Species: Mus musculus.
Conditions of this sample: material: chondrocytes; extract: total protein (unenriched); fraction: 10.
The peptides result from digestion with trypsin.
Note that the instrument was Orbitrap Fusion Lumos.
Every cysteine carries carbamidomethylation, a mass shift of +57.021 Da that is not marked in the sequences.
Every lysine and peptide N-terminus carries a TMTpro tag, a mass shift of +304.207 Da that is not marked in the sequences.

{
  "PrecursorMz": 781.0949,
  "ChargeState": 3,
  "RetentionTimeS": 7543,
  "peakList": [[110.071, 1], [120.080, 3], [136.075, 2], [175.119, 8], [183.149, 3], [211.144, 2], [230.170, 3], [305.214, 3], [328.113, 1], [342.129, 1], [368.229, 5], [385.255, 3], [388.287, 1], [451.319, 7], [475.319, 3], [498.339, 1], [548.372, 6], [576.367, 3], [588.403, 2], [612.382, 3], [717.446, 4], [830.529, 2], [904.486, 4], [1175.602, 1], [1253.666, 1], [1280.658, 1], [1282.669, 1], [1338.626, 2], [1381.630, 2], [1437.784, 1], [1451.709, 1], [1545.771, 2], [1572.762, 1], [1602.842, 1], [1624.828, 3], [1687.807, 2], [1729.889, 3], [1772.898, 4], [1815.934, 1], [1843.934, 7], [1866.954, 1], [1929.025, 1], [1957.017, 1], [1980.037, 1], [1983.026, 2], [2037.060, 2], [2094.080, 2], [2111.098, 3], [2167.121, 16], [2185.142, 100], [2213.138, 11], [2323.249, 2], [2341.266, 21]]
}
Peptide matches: no reliable match